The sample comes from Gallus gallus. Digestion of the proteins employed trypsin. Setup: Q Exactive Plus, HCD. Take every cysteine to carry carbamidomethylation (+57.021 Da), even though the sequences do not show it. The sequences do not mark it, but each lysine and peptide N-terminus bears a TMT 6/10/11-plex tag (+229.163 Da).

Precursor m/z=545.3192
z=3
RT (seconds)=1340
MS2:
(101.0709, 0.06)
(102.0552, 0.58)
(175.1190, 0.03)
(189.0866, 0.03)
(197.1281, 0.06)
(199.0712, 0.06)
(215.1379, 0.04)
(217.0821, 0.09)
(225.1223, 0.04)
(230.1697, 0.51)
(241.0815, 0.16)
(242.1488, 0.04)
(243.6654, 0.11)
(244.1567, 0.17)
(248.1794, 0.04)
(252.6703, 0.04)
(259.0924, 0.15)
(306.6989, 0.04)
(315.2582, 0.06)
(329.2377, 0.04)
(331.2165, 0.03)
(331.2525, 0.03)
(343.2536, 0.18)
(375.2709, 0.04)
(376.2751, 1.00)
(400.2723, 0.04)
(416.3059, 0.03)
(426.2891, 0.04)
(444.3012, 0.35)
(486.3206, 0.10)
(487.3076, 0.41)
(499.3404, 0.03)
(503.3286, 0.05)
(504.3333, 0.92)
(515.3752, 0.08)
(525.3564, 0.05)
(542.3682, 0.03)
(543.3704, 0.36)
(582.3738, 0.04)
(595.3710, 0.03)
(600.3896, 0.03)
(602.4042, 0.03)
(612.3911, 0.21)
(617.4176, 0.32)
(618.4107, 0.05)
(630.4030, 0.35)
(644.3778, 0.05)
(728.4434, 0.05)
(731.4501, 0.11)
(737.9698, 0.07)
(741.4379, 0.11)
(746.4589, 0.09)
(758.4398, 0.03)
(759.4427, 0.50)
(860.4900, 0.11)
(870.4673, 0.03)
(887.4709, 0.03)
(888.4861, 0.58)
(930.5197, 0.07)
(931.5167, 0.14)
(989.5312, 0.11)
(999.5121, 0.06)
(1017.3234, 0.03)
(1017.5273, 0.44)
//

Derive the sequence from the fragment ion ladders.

The precursor is at m/z 545.3192, its charge is 3+, and its neutral mass is 1632.936 Da.

Stepping through the y ions from the C-terminus, beginning from water plus a proton (19.018):
y1 376.2751: +357.2573 = K(+229.16)
y2 504.3333: +128.0582 = Q
y3 617.4176: +113.0843 = L/I
y4 746.4589: +129.0413 = E
Between the last y ion and the whole peptide (MH+): 887.48 = a stretch of undetermined residues

b series, read from the N-terminus, beginning at a proton (1.007):
b1 343.2536: +342.2463 = L/I with the terminal +229.16
b2 444.3012: +101.0476 = T
b3 543.3704: +99.0692 = V
b4 630.4030: +87.0326 = S
b5 759.4427: +129.0397 = E
b6 888.4861: +129.0434 = E
b7 1017.5273: +129.0412 = E
Final b -> MH+ less water: 598.41 = a stretch of undetermined residues

The sequence assigned to this spectrum is LTVSEEELQK, and its computed mass is 1632.934 Da. Caveat: nothing in these steps tells L from I.

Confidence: secure
Fragment annotation: 376.28 is y1 | 504.33 is y2 | 102.06 is imm E | 888.49 is b6 | 230.17 is whole tag | 759.44 is b5 | 1017.53 is b7 | 487.31 is y2-NH3 | 543.37 is b3 | 444.30 is b2 | 630.40 is b4 | 617.42 is y3 | 612.39 is b4-H2O | 343.25 is b1 | 244.16 is y2-NH3++ | 241.08 is EE-H2O internal | 259.09 is EE internal | 860.49 is a6 | 741.44 is b5-H2O | 989.53 is a7 | 731.45 is a5 | 486.32 is y2-H2O | 746.46 is y4 | 217.08 is SE internal | 515.38 is a3 | 199.07 is SE-H2O internal | 315.26 is a1 | 101.07 is imm Q | 999.51 is b7-H2O | 728.44 is y4-H2O | 525.36 is b3-H2O | 242.15 is LQ internal | 426.29 is b2-H2O | 252.67 is y2++ | 189.09 is SE-CO internal | 416.31 is a2 | 600.39 is y3-NH3 | 602.40 is a4 | 870.47 is b6-H2O